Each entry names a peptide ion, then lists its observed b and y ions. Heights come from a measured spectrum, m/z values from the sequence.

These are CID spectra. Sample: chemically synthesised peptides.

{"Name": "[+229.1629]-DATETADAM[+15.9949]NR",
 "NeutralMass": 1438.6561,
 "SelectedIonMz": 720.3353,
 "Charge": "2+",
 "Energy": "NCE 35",
 "ions": [[345.197,8,"b_1"],[507.234,54,"y_4"],[646.325,15,"b_4"],[794.346,8,"y_7"],[933.436,100,"b_7"]]}

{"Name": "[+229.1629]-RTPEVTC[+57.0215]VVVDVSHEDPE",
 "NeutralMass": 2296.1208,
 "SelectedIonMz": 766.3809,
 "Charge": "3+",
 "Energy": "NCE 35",
 "ions": [[245.113,8,"y_2"],[537.284,6,"b_7^2"],[586.818,10,"b_8^2"],[626.242,4,"y_5"],[636.353,20,"b_9^2"],[692.806,6,"y_12^2"],[713.414,6,"b_4"],[743.400,52,"b_11^2"],[792.935,10,"b_12^2"],[812.483,8,"b_5"],[836.451,24,"b_13^2"],[904.980,6,"b_14^2"],[905.912,6,"y_16^2"],[927.369,4,"y_8"],[969.501,18,"b_15^2"],[1027.015,100,"b_16^2"],[1125.506,2,"y_10"]]}

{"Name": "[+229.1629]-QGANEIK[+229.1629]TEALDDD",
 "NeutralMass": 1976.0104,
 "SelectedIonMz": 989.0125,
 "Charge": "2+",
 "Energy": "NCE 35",
 "ions": [[358.229,5,"b_1"],[415.250,3,"b_2"],[486.287,3,"b_3"],[600.330,15,"b_4"],[650.885,7,"b_8^2"],[715.406,40,"b_9^2"],[729.373,12,"b_5"],[750.925,14,"b_10^2"],[807.467,25,"b_11^2"],[842.457,9,"b_6"],[864.980,100,"b_12^2"],[922.494,47,"b_13^2"],[1135.568,7,"y_8"],[1199.715,4,"b_7"],[1248.652,7,"y_9"],[1300.763,1,"b_8"],[1377.695,2,"y_10"],[1429.805,1,"b_9"],[1491.738,2,"y_11"],[1562.775,1,"y_12"],[1619.796,6,"y_13"]]}

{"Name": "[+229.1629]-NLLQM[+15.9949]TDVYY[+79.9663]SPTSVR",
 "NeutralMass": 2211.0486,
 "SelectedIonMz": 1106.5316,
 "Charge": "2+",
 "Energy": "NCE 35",
 "ions": [[344.213,16,"b_1"],[361.219,5,"y_3"],[457.297,27,"b_2"],[462.267,1,"y_4"],[559.320,24,"y_5"],[570.381,39,"b_3"],[633.774,1,"y_10^2"],[646.352,31,"y_6"],[684.298,1,"y_11^2"],[698.440,45,"b_4"],[845.475,41,"b_5"],[878.387,1,"y_14^2"],[889.382,23,"y_7"],[934.929,1,"y_15^2"],[946.523,9,"b_6"],[1052.445,51,"y_8"],[1061.550,66,"b_7"],[1151.513,100,"y_9"],[1160.618,28,"b_8"],[1266.540,18,"y_10"],[1323.682,16,"b_9"],[1367.588,24,"y_11"],[1514.623,12,"y_12"],[1566.711,17,"b_10"],[1653.743,7,"b_11"],[1755.766,11,"y_14"],[1851.844,3,"b_13"],[1868.850,5,"y_15"]]}

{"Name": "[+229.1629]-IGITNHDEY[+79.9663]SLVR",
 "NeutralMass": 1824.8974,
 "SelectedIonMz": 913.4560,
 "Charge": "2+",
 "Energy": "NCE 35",
 "ions": [[343.254,4,"b_1"],[400.276,4,"b_2"],[433.258,2,"b_6^2"],[474.303,3,"y_4"],[490.772,1,"b_7^2"],[513.360,4,"b_3"],[614.407,5,"b_4"],[657.280,2,"y_10^2"],[676.808,2,"b_9^2"],[713.822,1,"y_11^2"],[717.333,6,"y_5"],[720.324,5,"b_10^2"],[728.450,6,"b_5"],[742.332,5,"y_12^2"],[776.866,2,"b_11^2"],[826.400,6,"b_12^2"],[846.376,15,"y_6"],[865.509,100,"b_6"],[961.403,3,"y_7"],[980.536,19,"b_7"],[1098.462,6,"y_8"],[1109.579,4,"b_8"],[1212.505,4,"y_9"],[1313.552,6,"y_10"],[1352.609,3,"b_9"],[1483.658,7,"y_12"],[1651.793,6,"b_12"]]}

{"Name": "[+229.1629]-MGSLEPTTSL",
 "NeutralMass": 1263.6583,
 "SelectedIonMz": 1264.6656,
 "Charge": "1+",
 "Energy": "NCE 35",
 "ions": [[361.211,1,"b_1"],[418.232,4,"b_2"],[505.264,16,"b_3"],[518.282,4,"y_5"],[618.348,20,"b_4"],[747.391,100,"b_5"],[844.444,4,"b_6"],[904.462,1,"y_9"],[945.491,10,"b_7"],[1046.539,13,"b_8"],[1133.571,14,"b_9"]]}

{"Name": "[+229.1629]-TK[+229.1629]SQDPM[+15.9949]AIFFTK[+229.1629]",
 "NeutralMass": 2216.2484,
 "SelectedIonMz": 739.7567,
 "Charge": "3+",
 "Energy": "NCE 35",
 "ions": [[376.276,5,"y_1"],[452.287,3,"b_4^2"],[477.323,9,"y_2"],[478.294,2,"y_6^2"],[509.800,100,"b_5^2"],[558.327,1,"b_6^2"],[600.338,6,"y_8^2"],[624.392,14,"y_3"],[631.844,8,"b_7^2"],[667.363,19,"b_8^2"],[688.476,1,"b_2"],[723.905,10,"b_9^2"],[765.397,6,"y_11^2"],[771.460,26,"y_4"],[797.439,15,"b_10^2"],[870.973,5,"b_11^2"],[884.544,6,"y_5"],[903.566,1,"b_4"],[921.497,3,"b_12^2"],[955.581,4,"y_6"],[1018.593,10,"b_5"],[1199.670,20,"y_8"]]}

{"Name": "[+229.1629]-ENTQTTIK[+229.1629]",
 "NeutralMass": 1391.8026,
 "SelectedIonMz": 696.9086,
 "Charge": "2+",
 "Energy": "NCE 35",
 "ions": [[359.213,40,"b_1"],[376.276,100,"y_1"],[473.256,24,"b_2"],[489.360,52,"y_2"],[574.303,29,"b_3"],[590.407,42,"y_3"],[691.455,49,"y_4"],[702.362,8,"b_4"],[803.410,35,"b_5"],[819.514,38,"y_5"],[904.457,55,"b_6"],[920.561,29,"y_6"],[1017.541,48,"b_7"],[1034.604,54,"y_7"]]}

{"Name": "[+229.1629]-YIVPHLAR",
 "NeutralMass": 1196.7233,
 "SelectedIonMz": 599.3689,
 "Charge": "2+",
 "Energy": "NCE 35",
 "ions": [[175.119,10,"y_1"],[246.156,4,"y_2"],[248.653,12,"y_4^2"],[359.240,6,"y_3"],[393.234,58,"b_1"],[420.252,100,"b_5^2"],[476.795,53,"b_6^2"],[496.299,4,"y_4"],[506.318,79,"b_2"],[512.313,43,"b_7^2"],[593.352,65,"y_5"],[605.386,74,"b_3"],[692.420,47,"y_6"],[702.439,15,"b_4"],[805.504,69,"y_7"],[839.498,23,"b_5"],[952.582,15,"b_6"],[1023.619,35,"b_7"]]}

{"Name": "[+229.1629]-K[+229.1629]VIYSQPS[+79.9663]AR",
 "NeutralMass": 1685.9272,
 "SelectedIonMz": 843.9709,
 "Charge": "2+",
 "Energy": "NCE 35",
 "ions": [[246.156,6,"y_2"],[413.154,11,"y_3"],[510.207,16,"y_4"],[587.428,15,"b_1"],[589.371,5,"b_6^2"],[638.266,2,"y_5"],[686.497,12,"b_2"],[725.298,10,"y_6"],[756.915,5,"b_9^2"],[799.581,27,"b_3"],[888.361,6,"y_7"],[962.644,14,"b_4"],[1001.445,4,"y_8"],[1049.676,10,"b_5"],[1100.514,5,"y_9"],[1177.734,100,"b_6"],[1274.787,1,"b_7"],[1512.823,3,"b_9"]]}

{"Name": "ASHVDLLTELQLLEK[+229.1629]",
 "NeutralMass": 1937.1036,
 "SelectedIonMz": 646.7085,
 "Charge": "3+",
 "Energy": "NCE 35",
 "ions": [[309.705,2,"y_3^2"],[366.247,4,"y_4^2"],[376.276,47,"y_1"],[430.276,3,"y_5^2"],[483.748,3,"b_9^2"],[486.818,2,"y_6^2"],[505.318,100,"y_2"],[510.231,1,"b_5"],[540.290,6,"b_10^2"],[551.339,2,"y_7^2"],[601.863,6,"y_8^2"],[604.320,38,"b_11^2"],[618.402,48,"y_3"],[623.315,4,"b_6"],[660.862,34,"b_12^2"],[714.947,1,"y_10^2"],[717.404,87,"b_13^2"],[731.486,12,"y_4"],[736.399,4,"b_7"],[781.925,49,"b_14^2"],[837.446,2,"b_8"],[859.545,3,"y_5"],[890.525,1,"y_13^2"],[966.489,4,"b_9"],[1079.573,3,"b_10"],[1207.632,5,"b_11"],[1320.716,2,"b_12"]]}

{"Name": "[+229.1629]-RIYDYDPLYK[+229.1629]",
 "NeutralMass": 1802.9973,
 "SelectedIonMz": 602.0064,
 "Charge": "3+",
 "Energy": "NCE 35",
 "ions": [[375.242,1,"y_4^2"],[376.276,3,"y_1"],[389.226,12,"b_4^2"],[528.272,100,"b_6^2"],[539.339,6,"y_2"],[576.798,2,"b_7^2"],[633.340,2,"b_8^2"],[652.423,1,"y_3"],[714.872,1,"b_9^2"],[749.476,34,"y_4"],[1027.566,2,"y_6"],[1055.536,2,"b_6"]]}

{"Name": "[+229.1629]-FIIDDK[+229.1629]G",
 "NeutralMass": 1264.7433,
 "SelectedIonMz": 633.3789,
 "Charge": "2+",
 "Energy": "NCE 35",
 "ions": [[377.239,29,"b_1"],[433.297,100,"y_2"],[490.323,30,"b_2"],[548.324,56,"y_3"],[595.863,18,"b_6^2"],[603.407,17,"b_3"],[663.351,20,"y_4"],[718.434,68,"b_4"],[776.435,36,"y_5"],[833.461,84,"b_5"],[889.519,32,"y_6"]]}